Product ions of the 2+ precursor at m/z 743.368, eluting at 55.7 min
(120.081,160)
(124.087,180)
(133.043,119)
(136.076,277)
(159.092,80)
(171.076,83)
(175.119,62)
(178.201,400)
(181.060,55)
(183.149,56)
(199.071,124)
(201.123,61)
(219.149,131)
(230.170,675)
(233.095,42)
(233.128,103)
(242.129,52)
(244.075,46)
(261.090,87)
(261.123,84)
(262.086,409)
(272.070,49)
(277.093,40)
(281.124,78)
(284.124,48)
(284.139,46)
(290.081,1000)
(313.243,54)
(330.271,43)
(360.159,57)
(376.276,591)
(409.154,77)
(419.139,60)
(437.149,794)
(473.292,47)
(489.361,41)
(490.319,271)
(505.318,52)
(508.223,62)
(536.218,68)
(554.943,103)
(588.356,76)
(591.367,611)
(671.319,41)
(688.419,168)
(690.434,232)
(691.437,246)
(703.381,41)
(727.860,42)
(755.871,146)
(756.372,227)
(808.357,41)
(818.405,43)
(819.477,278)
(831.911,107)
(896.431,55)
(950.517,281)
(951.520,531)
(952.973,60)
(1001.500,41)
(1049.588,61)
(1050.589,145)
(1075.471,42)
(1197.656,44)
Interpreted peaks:
376.276	y1+
490.319	y2+
591.367	y3+
690.434	y4+
819.477	y5+
950.517	y6+
1049.588	y7+
290.081	b2+
437.149	b3+
536.218	b4+
473.292	y2-NH3+
272.070	b2-H2O+
419.139	b3-H2O+
133.043	a1+
262.086	a2+
409.154	a3+
508.223	a4+
201.123	internal-VT
233.095	internal-ME-CO
261.090	internal-ME
360.159	internal-VME
120.081	imm. F
230.170	cleaved tag
Proposed sequence: C(cam)EFVMEVTNK(tmt) (confidence 0.99)
Calculated monoisotopic mass: 1484.7206 Da | Intensity explained: 58% | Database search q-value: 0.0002 | Protein: UTP--glucose-1-phosphate uridylyltransferase (Ugp2, Q91ZJ5) | Position in protein: 276-285 | Taxon: Mus musculus | Order taken from the database: C1-E2

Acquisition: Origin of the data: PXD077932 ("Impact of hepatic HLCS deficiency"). The sample was obtained from Mus musculus. Proteolysis: trypsin. Measured on Orbitrap Fusion Lumos (HCD).